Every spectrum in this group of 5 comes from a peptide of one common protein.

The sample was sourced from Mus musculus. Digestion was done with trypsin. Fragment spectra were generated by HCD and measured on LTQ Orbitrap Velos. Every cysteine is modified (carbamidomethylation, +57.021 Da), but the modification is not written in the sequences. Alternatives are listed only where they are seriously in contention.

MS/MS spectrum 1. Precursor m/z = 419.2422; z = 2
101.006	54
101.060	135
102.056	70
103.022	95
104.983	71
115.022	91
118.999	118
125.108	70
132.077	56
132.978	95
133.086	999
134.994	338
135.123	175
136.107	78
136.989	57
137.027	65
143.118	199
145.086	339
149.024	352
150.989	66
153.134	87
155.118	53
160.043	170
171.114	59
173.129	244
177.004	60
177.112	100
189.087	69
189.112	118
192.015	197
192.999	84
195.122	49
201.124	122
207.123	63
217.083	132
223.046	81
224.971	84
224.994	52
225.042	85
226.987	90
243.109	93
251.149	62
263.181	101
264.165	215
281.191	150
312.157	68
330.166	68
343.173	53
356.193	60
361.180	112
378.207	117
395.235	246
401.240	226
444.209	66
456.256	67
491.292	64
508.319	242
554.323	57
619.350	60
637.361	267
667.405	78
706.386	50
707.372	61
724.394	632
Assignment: LSELNQK[Label:13C(6)], probability 0.99
Fragment assignments:
* 102.056 = immonium E
* 135.123 = y1-H2O
* 136.107 = y1-NH3
* 153.134 = y1
* 173.129 = a2
* 201.124 = b2
* 263.181 = y2-H2O
* 264.165 = y2-NH3
* 281.191 = y2
* 312.157 = b3-H2O
* 330.166 = b3
* 356.193 = internal-LNQ
* 378.207 = y3-NH3
* 395.235 = y3
* 444.209 = internal-SELN
* 491.292 = y4-NH3
* 508.319 = y4
* 619.350 = y5-H2O
* 637.361 = y5
* 706.386 = y6-H2O
* 707.372 = y6-NH3
* 724.394 = y6

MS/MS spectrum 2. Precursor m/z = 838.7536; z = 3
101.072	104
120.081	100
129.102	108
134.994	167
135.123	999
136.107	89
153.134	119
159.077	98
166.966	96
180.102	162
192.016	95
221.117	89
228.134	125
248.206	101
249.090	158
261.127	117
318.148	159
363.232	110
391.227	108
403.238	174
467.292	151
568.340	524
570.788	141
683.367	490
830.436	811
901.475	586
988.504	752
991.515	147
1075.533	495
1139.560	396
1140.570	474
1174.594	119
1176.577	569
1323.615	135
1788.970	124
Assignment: LK[Label:13C(6)]DLNSQADSLM[Oxidation]TSSAFDTSQVK[Label:13C(6)], probability 0.99
Fragment assignments:
* 101.072 = immonium Q
* 120.081 = immonium F
* 135.123 = y1-H2O
* 136.107 = y1-NH3
* 153.134 = y1
* 159.077 = internal-SA
* 228.134 = internal-LN
* 248.206 = b2
* 249.090 = internal-M[Oxidation]T
* 261.127 = internal-LM[Oxidation]
* 363.232 = b3
* 467.292 = y4
* 568.340 = y5
* 683.367 = y6
* 830.436 = y7
* 901.475 = y8
* 988.504 = y9
* 991.515 = b9
* 1075.533 = y10
* 1174.594 = b11-NH3
* 1176.577 = y11
* 1323.615 = y12

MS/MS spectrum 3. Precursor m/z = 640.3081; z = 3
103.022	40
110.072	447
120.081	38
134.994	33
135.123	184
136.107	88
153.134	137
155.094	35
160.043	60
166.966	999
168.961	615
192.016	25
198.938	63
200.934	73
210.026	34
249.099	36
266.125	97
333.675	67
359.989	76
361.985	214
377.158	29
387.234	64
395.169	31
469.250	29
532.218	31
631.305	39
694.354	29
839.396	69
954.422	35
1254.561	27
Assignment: HQEHK[Label:13C(6)]GEIDAHEDSFK[Label:13C(6)], probability 0.99
Fragment assignments:
* 110.072 = immonium H
* 120.081 = immonium F
* 135.123 = y1-H2O
* 136.107 = y1-NH3
* 153.134 = y1
* 249.099 = b2-NH3
* 266.125 = b2
* 333.675 = b5²⁺
* 377.158 = b3-H2O
* 387.234 = y3
* 395.169 = b3
* 631.305 = y5
* 694.354 = y12²⁺
* 839.396 = y7
* 954.422 = y8

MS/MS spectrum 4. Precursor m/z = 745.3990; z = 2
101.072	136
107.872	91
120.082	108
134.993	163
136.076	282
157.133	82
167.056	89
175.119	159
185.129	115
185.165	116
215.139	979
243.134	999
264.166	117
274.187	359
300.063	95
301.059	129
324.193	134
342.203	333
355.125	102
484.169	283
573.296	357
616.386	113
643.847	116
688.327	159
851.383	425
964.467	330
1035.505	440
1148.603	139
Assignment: ELVLALYDYQEK[Label:13C(6)], probability 0.99
Fragment assignments:
* 101.072 = immonium Q
* 136.076 = immonium Y
* 157.133 = internal-LA-CO
* 185.129 = internal-LA
* 215.139 = a2
* 243.134 = b2
* 264.166 = y2-H2O
* 324.193 = b3-H2O
* 342.203 = b3
* 573.296 = y4
* 688.327 = y5
* 851.383 = y6
* 964.467 = y7
* 1035.505 = y8
* 1148.603 = y9

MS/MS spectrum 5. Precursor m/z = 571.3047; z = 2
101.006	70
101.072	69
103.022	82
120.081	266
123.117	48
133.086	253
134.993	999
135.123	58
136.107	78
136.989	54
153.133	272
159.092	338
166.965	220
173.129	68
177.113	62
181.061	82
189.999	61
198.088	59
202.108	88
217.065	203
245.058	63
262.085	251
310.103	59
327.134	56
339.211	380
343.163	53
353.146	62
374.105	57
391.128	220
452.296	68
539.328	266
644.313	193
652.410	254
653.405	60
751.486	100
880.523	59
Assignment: M[Oxidation]NEVISLWK[Label:13C(6)], probability 0.99
Fragment assignments:
* 135.123 = y1-H2O
* 136.107 = y1-NH3
* 153.133 = y1
* 159.092 = immonium W
* 198.088 = b2-CH4SO
* 245.058 = b2-NH3
* 262.085 = b2
* 339.211 = y2
* 343.163 = internal-NEV
* 374.105 = b3-NH3
* 391.128 = b3
* 452.296 = y3
* 539.328 = y4
* 652.410 = y5
* 751.486 = y6
* 880.523 = y7

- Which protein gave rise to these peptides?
  Spectrin alpha chain, non-erythrocytic 1 (Sptan1, P16546).